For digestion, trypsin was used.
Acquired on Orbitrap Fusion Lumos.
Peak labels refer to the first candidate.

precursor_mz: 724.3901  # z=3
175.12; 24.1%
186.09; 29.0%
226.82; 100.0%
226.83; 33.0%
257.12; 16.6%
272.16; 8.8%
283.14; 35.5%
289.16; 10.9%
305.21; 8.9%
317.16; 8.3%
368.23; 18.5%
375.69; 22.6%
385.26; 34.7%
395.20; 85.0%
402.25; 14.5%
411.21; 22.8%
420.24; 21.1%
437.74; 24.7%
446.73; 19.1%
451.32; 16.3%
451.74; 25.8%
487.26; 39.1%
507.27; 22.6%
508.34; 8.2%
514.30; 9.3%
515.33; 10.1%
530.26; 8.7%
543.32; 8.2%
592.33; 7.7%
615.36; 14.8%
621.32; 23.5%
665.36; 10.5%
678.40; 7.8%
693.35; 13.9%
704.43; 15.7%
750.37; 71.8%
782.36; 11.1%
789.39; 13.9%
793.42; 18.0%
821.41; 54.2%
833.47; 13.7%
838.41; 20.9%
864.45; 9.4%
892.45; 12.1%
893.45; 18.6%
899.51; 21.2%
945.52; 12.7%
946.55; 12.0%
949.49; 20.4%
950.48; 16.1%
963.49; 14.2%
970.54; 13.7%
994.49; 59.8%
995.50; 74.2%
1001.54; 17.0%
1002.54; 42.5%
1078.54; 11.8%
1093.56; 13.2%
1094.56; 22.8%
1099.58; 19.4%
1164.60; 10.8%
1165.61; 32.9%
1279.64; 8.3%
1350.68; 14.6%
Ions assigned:
175.12 → y1
615.36 → y6
899.51 → y9
970.54 → y10
1099.58 → y11
543.32 → b2
272.16 → b2 2+
789.39 → b4
395.20 → b4 2+
451.74 → b5 2+
487.26 → b6 2+
305.21 → whole tag
Best candidate: (tmtpro)-HTMDIAVEAGNLAQAIGR
Confidence: 99%
PTMs: a TMTpro tag on the N-terminus
Formula: C86[13C]7H156N26[15N]2O29S
Theoretical neutral mass: 2170.1489 Da
Precursor error: -0.2 ppm
Intensity explained: 19%
Neutral mass: 2170.148 Da
Order not fixed by the main ion series: H1-T2, M3-D4, G10-L12, A13-G17